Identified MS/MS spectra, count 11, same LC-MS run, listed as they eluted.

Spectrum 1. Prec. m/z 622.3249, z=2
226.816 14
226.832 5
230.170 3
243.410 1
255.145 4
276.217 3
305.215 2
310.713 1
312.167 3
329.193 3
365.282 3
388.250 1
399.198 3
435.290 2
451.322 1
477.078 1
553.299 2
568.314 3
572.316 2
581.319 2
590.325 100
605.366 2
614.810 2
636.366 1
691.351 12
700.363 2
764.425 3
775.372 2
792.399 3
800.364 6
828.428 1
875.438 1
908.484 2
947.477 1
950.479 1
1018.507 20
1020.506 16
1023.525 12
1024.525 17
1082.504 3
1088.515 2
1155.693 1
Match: [TMTpro]-M[Oxidation]TFQSGPR
Estimated confidence: strong, 90%
Fragment annotation:
- 255.15: y2-NH3
- 305.22: whole tag
- 312.17: y3-NH3
- 329.19: y3
- 399.20: y4-NH3
- 553.30: b2
- 590.33: parent-CH4SO(2+)
- 636.37: b3-CH4SO
- 691.35: y6
- 700.36: b3
- 764.43: b4-CH4SO
- 775.37: y7-NH3
- 792.40: y7
- 828.43: b4
- 908.48: b6-CH4SO

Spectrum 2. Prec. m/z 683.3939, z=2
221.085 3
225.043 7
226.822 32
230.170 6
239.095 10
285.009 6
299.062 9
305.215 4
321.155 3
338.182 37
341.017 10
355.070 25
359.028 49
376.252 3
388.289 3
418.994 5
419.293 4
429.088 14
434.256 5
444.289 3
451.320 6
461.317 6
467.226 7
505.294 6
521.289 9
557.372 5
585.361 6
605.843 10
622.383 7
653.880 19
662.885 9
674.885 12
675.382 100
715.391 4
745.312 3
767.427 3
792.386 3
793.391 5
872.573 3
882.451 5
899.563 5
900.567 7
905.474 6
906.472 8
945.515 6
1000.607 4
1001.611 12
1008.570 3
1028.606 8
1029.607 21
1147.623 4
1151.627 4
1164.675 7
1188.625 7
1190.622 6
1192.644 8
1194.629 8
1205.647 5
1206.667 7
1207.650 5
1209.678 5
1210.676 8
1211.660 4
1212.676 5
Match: [TMTpro]-RIPVEEYR
Estimated confidence: strong, 90%
Fragment annotation:
- 305.22: whole tag
- 321.16: y2-NH3
- 338.18: y2
- 461.32: b1
- 467.23: y3
- 557.37: b2-NH3
- 674.89: parent-NH3(2+)
- 792.39: y6
- 899.56: b5
- 905.47: y7
- 1000.61: a6
- 1028.61: b6

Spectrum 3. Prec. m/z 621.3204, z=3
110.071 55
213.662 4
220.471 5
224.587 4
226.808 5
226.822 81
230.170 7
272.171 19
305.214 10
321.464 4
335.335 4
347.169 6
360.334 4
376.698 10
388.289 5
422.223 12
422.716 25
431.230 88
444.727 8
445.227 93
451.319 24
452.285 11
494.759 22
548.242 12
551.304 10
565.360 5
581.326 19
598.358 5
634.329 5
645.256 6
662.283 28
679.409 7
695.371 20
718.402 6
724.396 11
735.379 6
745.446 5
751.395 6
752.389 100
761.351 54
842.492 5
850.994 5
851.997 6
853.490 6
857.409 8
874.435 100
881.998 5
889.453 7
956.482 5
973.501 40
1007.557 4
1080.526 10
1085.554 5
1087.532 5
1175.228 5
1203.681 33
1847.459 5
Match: [TMTpro]-FENGHVLVNSNGDR
Estimated confidence: very strong, 99%
Fragment annotation:
- 110.07: imm(H)
- 305.21: whole tag
- 347.17: y3
- 445.23: b5(2+)
- 452.29: b1
- 494.76: b6(2+)
- 548.24: y5
- 551.30: b7(2+)
- 581.33: b2
- 645.26: y6-NH3
- 662.28: y6
- 695.37: b3
- 724.40: a4
- 752.39: b4
- 761.35: y7
- 857.41: y8-NH3
- 874.44: y8
- 889.45: b5
- 956.48: y9-NH3
- 973.50: y9

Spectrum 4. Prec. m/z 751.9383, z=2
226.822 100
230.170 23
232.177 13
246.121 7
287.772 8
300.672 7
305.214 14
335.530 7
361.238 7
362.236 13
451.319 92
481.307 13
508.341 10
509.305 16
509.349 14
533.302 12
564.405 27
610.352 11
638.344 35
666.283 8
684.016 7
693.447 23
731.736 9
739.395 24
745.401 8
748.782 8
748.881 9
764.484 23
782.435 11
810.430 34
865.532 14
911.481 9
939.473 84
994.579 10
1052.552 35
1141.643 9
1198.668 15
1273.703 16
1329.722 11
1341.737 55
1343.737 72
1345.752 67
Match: [TMTpro]-GFETAEIK[TMTpro]
Estimated confidence: very strong, 99%
Fragment annotation:
- 305.21: whole tag
- 362.24: b1
- 451.32: y1
- 481.31: a2
- 509.31: b2
- 564.41: y2
- 610.35: a3
- 638.34: b3
- 693.45: y3
- 739.40: b4
- 764.48: y4
- 782.44: a5
- 810.43: b5
- 865.53: y5
- 911.48: a6
- 939.47: b6
- 994.58: y6
- 1052.55: b7
- 1141.64: y7

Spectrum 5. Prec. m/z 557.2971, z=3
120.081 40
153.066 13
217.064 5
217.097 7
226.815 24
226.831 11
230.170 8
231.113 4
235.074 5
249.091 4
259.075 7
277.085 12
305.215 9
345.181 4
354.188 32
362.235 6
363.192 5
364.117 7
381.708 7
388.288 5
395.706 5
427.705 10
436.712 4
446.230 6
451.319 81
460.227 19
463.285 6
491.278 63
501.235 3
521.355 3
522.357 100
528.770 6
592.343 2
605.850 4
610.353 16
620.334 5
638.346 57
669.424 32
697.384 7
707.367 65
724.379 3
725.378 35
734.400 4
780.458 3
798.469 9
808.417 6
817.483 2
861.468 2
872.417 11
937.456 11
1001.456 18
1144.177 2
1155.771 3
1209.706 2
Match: [TMTpro]-GEFSM[Oxidation]EFAK[TMTpro]
Estimated confidence: very strong, 99%
Fragment annotation:
- 120.08: imm(F)
- 217.06: int(SM[Oxidation]-H2O)
- 235.07: int(SM[Oxidation])
- 249.09: int(M[Oxidation]E-CO)
- 259.08: int(M[Oxidation]E-H2O)
- 277.09: int(M[Oxidation]E)
- 305.22: whole tag
- 362.24: b1
- 364.12: int(SM[Oxidation]E)
- 451.32: y1
- 463.29: a2
- 491.28: b2
- 522.36: y2
- 610.35: a3
- 620.33: b3-H2O
- 638.35: b3
- 669.42: y3
- 697.38: a4
- 707.37: b4-H2O
- 725.38: b4
- 780.46: y4-H2O
- 798.47: y4
- 808.42: b5-CH4SO
- 872.42: b5
- 937.46: b6-CH4SO
- 1001.46: b6

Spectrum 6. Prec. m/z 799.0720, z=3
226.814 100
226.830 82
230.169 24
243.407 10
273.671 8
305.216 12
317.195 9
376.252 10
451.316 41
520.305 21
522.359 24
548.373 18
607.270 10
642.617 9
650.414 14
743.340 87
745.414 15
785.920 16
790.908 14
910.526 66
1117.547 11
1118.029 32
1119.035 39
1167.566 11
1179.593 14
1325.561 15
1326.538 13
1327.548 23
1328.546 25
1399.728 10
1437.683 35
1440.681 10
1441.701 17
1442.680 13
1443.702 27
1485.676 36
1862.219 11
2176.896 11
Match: [TMTpro]-AAMERDNFMDPYQAK[TMTpro]
Estimated confidence: strong, 90%
Fragment annotation:
- 305.22: whole tag
- 317.20: y3-NH3(2+)
- 376.25: b1
- 451.32: y1
- 522.36: y2
- 650.41: y3
- 743.34: b10(2+)
- 910.53: y5
- 1485.68: b10

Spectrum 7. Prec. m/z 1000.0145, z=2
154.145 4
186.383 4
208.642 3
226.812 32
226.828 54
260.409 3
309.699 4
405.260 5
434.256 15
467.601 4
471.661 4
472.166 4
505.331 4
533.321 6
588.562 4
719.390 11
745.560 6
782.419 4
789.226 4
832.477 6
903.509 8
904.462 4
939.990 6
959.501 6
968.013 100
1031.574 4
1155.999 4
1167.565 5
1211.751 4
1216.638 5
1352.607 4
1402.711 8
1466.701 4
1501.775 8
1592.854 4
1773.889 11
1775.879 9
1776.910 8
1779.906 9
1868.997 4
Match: [TMTpro]-EVGELAQGGAFGSIM[Oxidation]GR
Estimated confidence: strong, 90%
Fragment annotation:
- 434.26: b1
- 505.33: a2
- 533.32: b2
- 719.39: b4
- 832.48: b5
- 903.51: b6
- 904.46: y10-CH4SO
- 968.01: parent-CH4SO(2+)
- 1031.57: b7
- 1167.57: y12
- 1216.64: b10
- 1402.71: b12-H2O
- 1466.70: y15
- 1501.78: y16-CH4SO

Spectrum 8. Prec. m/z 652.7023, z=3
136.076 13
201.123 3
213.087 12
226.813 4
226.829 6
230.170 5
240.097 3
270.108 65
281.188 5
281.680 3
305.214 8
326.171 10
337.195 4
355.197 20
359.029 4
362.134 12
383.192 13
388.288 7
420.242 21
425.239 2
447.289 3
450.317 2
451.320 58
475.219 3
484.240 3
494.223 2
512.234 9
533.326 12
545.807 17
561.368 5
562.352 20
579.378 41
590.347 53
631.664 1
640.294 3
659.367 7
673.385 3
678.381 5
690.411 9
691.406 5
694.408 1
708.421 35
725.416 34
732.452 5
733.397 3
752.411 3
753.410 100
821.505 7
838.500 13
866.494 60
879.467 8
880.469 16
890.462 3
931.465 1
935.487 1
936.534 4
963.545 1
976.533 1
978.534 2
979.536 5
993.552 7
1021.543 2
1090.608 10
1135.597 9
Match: [TMTpro]-DIGYLPGDIEQK[TMTpro]
Estimated confidence: very strong, 99%
Fragment annotation:
- 136.08: imm(Y)
- 270.11: int(PGD)
- 281.68: y2-NH3(2+)
- 305.21: whole tag
- 383.19: int(LPGD)
- 420.24: b1
- 451.32: y1
- 512.23: int(PGDIE)
- 533.33: b2
- 545.81: y7(2+)
- 561.37: y2-H2O
- 562.35: a3
- 579.38: y2
- 590.35: b3
- 640.29: int(PGDIEQ)
- 690.41: y3-H2O
- 708.42: y3
- 725.42: a4
- 753.41: b4
- 821.51: y4
- 838.50: a5
- 866.49: b5
- 936.53: y5
- 963.55: b6
- 976.53: y6-NH3
- 993.55: y6
- 1090.61: y7
- 1135.60: b8

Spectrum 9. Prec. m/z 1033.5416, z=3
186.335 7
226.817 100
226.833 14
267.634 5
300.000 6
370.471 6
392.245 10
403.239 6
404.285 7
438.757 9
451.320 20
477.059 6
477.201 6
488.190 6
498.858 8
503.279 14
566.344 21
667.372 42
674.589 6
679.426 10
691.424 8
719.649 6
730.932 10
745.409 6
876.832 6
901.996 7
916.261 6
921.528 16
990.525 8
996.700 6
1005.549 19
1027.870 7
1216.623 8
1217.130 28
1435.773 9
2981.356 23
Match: [TMTpro]-SFQPPEGYSPEDYADDLK[TMTpro]K[TMTpro]
Estimated confidence: strong, 90%
Fragment annotation:
- 392.25: b1
- 451.32: y1
- 498.86: y3(2+)
- 667.37: b3
- 730.93: y7(2+)
- 990.53: b6
- 996.70: y3
- 1027.87: parent-NH3(3+)
- 1216.62: y16(2+)

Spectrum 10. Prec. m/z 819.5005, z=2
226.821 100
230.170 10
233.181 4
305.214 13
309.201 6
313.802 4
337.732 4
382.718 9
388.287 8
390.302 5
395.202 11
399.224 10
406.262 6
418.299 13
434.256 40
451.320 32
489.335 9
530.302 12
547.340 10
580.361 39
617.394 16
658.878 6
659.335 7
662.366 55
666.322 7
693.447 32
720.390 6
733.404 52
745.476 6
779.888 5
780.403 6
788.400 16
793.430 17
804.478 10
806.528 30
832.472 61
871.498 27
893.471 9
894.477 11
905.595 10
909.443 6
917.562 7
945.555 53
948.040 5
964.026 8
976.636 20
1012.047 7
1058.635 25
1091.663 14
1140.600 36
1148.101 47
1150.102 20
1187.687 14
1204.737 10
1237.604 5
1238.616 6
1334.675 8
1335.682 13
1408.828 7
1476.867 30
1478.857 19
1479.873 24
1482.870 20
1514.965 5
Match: [TMTpro]-EIDAVLIEK[TMTpro]
Estimated confidence: very strong, 99%
Fragment annotation:
- 305.21: whole tag
- 399.22: int(IDAV)
- 406.26: a1
- 434.26: b1
- 451.32: y1
- 547.34: b2
- 580.36: y2
- 662.37: b3
- 693.45: y3
- 733.40: b4
- 804.48: a5
- 806.53: y4
- 832.47: b5
- 905.60: y5
- 917.56: a6
- 945.56: b6
- 976.64: y6
- 1058.64: b7
- 1091.66: y7
- 1187.69: b8
- 1204.74: y8
Likely interfering peptide: [TMTpro]-LAQM[Oxidation]EINPGGTLELGVDYGR (3+), giving y3 395.20, b2 489.34, b3 617.39, y6 666.32, b5 893.47

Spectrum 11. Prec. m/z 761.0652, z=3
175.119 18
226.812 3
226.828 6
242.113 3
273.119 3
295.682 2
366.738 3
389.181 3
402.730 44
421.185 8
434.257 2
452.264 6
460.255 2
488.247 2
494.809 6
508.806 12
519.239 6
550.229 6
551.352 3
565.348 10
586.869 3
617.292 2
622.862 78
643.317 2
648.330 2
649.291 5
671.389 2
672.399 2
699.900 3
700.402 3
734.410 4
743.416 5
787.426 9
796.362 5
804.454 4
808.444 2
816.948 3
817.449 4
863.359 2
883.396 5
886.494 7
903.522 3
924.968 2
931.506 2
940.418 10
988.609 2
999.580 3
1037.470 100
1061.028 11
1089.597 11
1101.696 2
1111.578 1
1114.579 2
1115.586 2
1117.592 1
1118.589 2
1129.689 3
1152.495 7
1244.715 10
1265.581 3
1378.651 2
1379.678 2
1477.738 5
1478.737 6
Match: [TMTpro]-ERVDVLLDPGSFVEMDR
Estimated confidence: very strong, 99%
Fragment annotation:
- 175.12: y1
- 242.11: int(PGS)
- 273.12: y2-NH3
- 295.68: b2(2+)
- 389.18: int(PGSF)
- 402.73: b4(2+)
- 421.19: y3
- 434.26: b1
- 452.26: b5(2+)
- 488.25: int(PGSFV)
- 508.81: b6(2+)
- 519.24: y9(2+)
- 550.23: y4
- 565.35: b7(2+)
- 617.29: int(PGSFVE)
- 622.86: b8(2+)
- 649.29: y5
- 671.39: b9(2+)
- 672.40: b3-NH3
- 699.90: b10(2+)
- 700.40: b10(2+) M+1
- 734.41: b11-H2O(2+)
- 743.42: b11(2+)
- 787.43: b4-NH3
- 796.36: y6
- 804.45: b4
- 816.95: b12(2+)
- 817.45: b12(2+) M+1
- 883.40: y7
- 886.49: b5-NH3
- 903.52: b5
- 940.42: y8
- 999.58: b6-NH3
- 1037.47: y9
- 1101.70: a7
- 1129.69: b7
- 1152.50: y10
- 1244.72: b8
- 1265.58: y11
- 1477.74: y13
- 1478.74: y13 M+1

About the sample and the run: The sample material stems from Bdellovibrio bacteriovorus HD100. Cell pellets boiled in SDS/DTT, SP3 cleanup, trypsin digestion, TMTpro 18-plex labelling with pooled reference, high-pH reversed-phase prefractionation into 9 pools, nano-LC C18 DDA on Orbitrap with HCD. Sample conditions: strain: HD100 and K-12 MG1655; material: cell pellet; genotype: wild type; medium: Ca/HEPES buffer. Enzymatic digestion was performed using trypsin. Measured on Orbitrap Fusion Lumos.